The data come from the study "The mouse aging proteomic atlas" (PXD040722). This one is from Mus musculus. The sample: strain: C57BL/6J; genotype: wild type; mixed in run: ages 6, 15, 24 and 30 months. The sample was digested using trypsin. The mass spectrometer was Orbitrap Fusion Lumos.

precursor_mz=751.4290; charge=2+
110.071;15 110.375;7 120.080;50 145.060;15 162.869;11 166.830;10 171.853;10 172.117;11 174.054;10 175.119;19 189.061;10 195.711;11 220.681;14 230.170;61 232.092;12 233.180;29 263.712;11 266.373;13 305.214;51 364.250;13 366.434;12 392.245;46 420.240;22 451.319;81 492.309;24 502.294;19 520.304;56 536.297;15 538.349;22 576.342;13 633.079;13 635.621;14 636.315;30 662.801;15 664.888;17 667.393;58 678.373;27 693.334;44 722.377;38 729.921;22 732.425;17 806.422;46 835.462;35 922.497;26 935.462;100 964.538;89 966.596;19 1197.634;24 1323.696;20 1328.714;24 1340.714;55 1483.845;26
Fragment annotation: 451.319 y1, 667.393 y3, 392.245 b1, 520.304 b2, 722.377 b3, 835.462 b4, 922.497 b5, 964.538 y5-H2O, 502.294 b2-H2O, 364.250 a1, 492.309 a2, 305.214 whole tag
Proposed peptides:
1. (+304.21)-SQW(+15.99)LSEK(+304.21), likely, 75%
2. none of these, unlikely, 25%